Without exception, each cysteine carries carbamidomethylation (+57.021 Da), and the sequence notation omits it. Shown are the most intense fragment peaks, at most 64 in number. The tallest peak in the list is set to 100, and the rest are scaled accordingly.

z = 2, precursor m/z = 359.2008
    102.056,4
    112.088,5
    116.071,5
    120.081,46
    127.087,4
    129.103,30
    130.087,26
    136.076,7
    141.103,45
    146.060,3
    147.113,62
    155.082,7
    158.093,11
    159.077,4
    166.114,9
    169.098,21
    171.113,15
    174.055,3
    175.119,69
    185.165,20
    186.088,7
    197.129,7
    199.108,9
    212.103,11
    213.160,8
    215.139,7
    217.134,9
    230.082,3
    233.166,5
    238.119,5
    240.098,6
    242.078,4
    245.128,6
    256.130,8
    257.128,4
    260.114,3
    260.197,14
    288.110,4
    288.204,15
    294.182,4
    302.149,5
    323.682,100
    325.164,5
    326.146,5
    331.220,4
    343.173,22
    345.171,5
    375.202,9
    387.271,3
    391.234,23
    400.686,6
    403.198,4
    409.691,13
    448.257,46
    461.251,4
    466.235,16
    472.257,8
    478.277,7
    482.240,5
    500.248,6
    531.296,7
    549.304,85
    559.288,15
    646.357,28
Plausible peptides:
- APTGPFK [0.99]
Chemical formula: C34H52N8O9 | Error: +1.8 ppm | Matched intensity: 63% | Bond coverage: 6 of 6 | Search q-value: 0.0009 | Observed mass: 716.387 Da | Stretches of unproven order: none
Marked peaks: {"323.68": "y6^2", "549.30": "y5", "147.11": "y1", "448.26": "y4", "120.08": "immonium F", "141.10": "a2", "129.10": "y1-H2O", "646.36": "y6", "130.09": "y1-NH3", "391.23": "y3", "169.10": "b2", "171.11": "int(PT-CO)", "217.13": "int(PF-CO)", "199.11": "int(PT)", "256.13": "int(PTG)", "155.08": "int(GP)", "531.30": "y5-H2O", "245.13": "int(PF)", "500.25": "int(PTGPF)", "238.12": "int(PTG-H2O)", "302.15": "int(GPF)", "403.20": "int(TGPF)", "294.18": "y2", "159.08": "int(TG)", "127.09": "int(GP-CO)"}

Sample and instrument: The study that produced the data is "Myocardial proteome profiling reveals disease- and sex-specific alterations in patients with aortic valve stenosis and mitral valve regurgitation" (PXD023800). The biological material was derived from Homo sapiens. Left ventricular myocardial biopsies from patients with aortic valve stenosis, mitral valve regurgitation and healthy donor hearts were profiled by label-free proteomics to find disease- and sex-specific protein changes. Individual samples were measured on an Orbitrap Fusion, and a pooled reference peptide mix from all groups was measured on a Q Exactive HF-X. Cleaved with trypsin. Precursor fragmentation: HCD.